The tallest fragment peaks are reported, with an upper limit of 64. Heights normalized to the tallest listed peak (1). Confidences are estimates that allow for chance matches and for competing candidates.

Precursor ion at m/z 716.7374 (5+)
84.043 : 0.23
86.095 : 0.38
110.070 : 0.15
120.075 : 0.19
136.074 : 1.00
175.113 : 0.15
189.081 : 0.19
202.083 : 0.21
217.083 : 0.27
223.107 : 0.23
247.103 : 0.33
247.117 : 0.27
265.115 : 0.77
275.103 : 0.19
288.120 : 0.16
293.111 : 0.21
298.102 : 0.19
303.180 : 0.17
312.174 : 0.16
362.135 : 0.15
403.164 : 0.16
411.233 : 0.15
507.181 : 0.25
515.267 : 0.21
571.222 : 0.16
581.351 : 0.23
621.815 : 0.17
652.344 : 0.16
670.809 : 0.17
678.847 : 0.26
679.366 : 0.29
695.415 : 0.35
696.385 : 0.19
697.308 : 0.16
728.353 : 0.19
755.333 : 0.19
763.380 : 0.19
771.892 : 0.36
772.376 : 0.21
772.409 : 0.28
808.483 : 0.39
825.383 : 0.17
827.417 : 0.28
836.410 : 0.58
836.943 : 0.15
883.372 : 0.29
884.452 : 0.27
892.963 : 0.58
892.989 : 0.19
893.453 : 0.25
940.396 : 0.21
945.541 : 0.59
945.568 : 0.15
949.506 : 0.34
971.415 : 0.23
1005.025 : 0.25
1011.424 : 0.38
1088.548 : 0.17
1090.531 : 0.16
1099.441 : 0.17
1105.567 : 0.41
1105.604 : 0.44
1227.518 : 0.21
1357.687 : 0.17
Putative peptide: EYYSEADASHC[Carbamidomethyl]IQQILESVNHC[Carbamidomethyl]HLNGIVHR
Estimated confidence: high, 90%
Next best: none in contention
Modified residues: carbamidomethylation on C11 and carbamidomethylation on C22
Formula: C152H231N47O50S2
Calculated mass: 3578.6419 Da
Explained intensity: 51%
From protein: Calcium/calmodulin-dependent protein kinase type II subunit delta (CAMK2D, Q13557)
Residues: 106-135
Species: Homo sapiens
Assigned peaks: imm. E-H2O (84.043); imm. L/I (86.095); imm. H (110.070); imm. Y (136.074); int. SE (217.083); a2 (265.115); b2-H2O (275.103); int. SEA (288.120); b2 (293.111); y2 (312.174); y5 (581.351); y10^2 (621.815); y11^2 (678.847); y13-NH3^2 (763.380); y13^2 (771.892); y7 (808.483); y14-H2O^2 (827.417); y14^2 (836.410); y22^3 (884.452); y15^2 (892.963); y8 (945.541); y16^2 (949.506); y17-NH3^2 (1005.025); y9-NH3 (1088.548); y9 (1105.567)

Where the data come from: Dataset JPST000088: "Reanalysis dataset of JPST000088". The biological material was derived from Homo sapiens. Proteins were subjected to digestion with trypsin. Instrument for these spectra: TripleTOF 5600.